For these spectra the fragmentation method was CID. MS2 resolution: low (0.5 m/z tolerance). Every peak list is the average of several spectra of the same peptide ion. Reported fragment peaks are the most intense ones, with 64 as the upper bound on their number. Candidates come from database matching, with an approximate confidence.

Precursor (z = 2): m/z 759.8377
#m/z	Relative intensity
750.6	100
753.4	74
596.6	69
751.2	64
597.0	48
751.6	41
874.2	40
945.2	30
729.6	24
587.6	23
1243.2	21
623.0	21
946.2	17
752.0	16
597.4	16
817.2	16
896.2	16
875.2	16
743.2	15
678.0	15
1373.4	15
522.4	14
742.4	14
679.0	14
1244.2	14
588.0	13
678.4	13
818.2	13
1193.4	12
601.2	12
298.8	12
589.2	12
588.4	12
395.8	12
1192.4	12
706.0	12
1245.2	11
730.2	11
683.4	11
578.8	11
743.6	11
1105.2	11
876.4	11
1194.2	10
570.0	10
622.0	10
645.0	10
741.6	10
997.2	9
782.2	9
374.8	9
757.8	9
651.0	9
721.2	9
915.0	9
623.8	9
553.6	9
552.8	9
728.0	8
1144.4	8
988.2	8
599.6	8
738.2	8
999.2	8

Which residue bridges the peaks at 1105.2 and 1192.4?
The gap amounts to 87.2; the matching residue is serine (S) at residue mass 87.0.

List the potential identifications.
YYSC[Carbamidomethyl]AGGHTFVEK - 99%

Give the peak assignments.
298.8 is a2; 374.8 is y3; 395.8 is b3-H2O; 596.6 is y11++; 623.0 is y5; 645.0 is b5; 743.2 is y6-NH3; 750.6 is precursor-H2O++; 817.2 is y7; 874.2 is y8; 875.2 is y8 isotope; 896.2 is b8; 945.2 is y9; 946.2 is y9 isotope; 997.2 is b9; 1105.2 is y10; 1144.4 is b10; 1192.4 is y11; 1243.2 is b11; 1244.2 is b11 isotope

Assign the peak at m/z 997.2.
That's b9 at m/z 997.2, in other words the first 9 residues (YYSCAGGHT), charge 1+.

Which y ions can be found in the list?
y3, y5, y7, y8, y9, y10 and y11.